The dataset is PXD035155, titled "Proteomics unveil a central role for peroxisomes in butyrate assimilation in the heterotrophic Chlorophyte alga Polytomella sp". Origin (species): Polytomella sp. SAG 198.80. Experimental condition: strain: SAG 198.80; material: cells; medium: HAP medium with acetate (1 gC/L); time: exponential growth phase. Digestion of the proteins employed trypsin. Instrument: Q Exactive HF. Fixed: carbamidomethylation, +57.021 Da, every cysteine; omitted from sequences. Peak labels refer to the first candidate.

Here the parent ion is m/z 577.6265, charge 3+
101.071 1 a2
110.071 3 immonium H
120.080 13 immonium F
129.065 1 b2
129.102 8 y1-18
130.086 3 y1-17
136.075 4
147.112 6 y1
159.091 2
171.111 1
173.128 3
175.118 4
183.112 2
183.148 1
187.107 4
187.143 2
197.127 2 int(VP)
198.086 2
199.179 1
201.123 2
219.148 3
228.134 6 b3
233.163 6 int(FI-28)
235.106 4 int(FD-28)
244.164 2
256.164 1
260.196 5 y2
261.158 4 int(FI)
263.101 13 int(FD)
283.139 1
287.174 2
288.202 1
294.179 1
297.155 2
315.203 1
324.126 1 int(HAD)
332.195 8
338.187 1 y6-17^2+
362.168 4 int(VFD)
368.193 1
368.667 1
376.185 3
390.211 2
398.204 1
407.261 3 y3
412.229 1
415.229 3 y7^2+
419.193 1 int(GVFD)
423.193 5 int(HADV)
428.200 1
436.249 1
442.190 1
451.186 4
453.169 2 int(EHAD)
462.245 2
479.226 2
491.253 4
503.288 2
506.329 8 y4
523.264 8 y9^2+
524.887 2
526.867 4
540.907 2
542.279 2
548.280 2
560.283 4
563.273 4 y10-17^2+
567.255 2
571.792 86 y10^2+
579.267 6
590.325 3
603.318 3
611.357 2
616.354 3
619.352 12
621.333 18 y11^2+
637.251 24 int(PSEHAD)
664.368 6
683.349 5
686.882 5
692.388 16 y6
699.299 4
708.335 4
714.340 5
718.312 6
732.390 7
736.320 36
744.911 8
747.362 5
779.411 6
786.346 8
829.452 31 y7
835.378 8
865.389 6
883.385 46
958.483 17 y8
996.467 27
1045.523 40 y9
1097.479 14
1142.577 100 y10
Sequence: AGVFDVPSEHADVFIK
Reliability: 99%
Close rivals: none
Precursor error: -5.7 ppm
Share of listed intensity explained: 58%
Backbone bonds with an ion: 12 of 15
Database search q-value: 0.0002
Protein match: RNA helicase (PPAR00522_LOCUS5932, A0A7S0UVH6)